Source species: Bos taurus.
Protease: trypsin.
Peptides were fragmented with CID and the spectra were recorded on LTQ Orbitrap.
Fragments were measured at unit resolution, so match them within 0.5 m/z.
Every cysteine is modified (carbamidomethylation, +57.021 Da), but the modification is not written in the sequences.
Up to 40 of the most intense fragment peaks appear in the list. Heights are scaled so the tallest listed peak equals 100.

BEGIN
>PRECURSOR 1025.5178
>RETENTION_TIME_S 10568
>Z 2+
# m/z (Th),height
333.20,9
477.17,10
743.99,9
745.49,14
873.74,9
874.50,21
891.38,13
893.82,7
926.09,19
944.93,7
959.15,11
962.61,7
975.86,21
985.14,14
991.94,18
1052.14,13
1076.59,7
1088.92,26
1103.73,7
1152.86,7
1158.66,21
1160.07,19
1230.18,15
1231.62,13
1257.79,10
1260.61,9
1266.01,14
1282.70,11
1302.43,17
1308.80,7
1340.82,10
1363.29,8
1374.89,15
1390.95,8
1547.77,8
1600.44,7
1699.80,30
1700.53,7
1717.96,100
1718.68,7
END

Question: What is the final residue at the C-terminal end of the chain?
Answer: K = lysine.

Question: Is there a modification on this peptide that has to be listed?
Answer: No, none to report.

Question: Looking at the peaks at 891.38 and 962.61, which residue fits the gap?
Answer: Gap: 71.23 | Match: alanine (A) | Residue mass: 71.04

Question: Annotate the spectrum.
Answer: y3 +SVK (333.20), y7 (745.49), y8 +E (874.50), y9 +T (975.86), y10 +I (1088.92), y12 +TA (1260.61), b4 (477.17), b8 (891.38), b9 +A (962.61), b14 (1547.77), b16 +AV (1717.96), b11-H2O (1158.66), b16-H2O (1699.80)

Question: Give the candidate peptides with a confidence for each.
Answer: SEMEEALTAITEELAVSVK, 0.99